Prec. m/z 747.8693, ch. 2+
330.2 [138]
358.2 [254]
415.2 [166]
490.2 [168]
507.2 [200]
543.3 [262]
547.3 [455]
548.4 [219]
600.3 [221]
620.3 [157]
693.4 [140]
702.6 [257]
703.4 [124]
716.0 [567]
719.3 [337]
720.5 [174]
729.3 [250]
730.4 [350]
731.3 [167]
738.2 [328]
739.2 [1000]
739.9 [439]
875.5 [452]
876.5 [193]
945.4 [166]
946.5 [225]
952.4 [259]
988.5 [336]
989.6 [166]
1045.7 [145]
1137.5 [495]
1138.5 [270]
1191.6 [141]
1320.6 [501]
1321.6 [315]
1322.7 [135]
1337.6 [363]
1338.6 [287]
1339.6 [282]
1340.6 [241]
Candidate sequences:
  [TMT6plex]-QGQGFQLGC[Carbamidomethyl]DR: 0.99
Chemical formula: C59[13C]4H100N19[15N]O20S | Calculated monoisotopic mass: 1493.7248 Da | Mass error: -0.5 ppm | Backbone bonds with an ion: 8 of 10 | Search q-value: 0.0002 | From protein: 4-diphosphocytidyl-2-C-methyl-D-erythritol kinase (ispE, Q31RH7) | Measured neutral mass: 1493.724 Da | Order not shown by the fragments: F5-Q6, C9-D10
Peak annotations: a(1) at 330.2, b(1) at 358.2, b(2) at 415.2, y(4)-NH3 at 490.2, y(4) at 507.2, b(3) at 543.3, b(4) at 600.3, y(5) at 620.3, b(5)-NH3 at 730.4, precursor-H2O²⁺ at 739.2, b(6) at 875.5, b(6) 13C at 876.5, y(8) at 952.4, b(7) at 988.5, b(7) 13C at 989.6, b(8) at 1045.7, y(10) at 1137.5, y(10) 13C at 1138.5, b(10) at 1320.6, b(10) 13C at 1321.6

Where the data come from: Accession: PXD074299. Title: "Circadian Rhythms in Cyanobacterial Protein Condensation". Derived from Synechococcus elongatus PCC 7942 = FACHB-805. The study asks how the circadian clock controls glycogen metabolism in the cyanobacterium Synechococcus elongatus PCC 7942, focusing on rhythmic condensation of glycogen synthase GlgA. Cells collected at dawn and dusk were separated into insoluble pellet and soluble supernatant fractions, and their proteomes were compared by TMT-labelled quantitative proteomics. Sample details: strain: PCC 7942; time: dawn; extract: soluble supernatant fraction. Digestion: trypsin. Fragmentation was carried out by CID, with Orbitrap Fusion Lumos as the instrument. Fragments were measured at unit resolution, so match them within 0.5 m/z.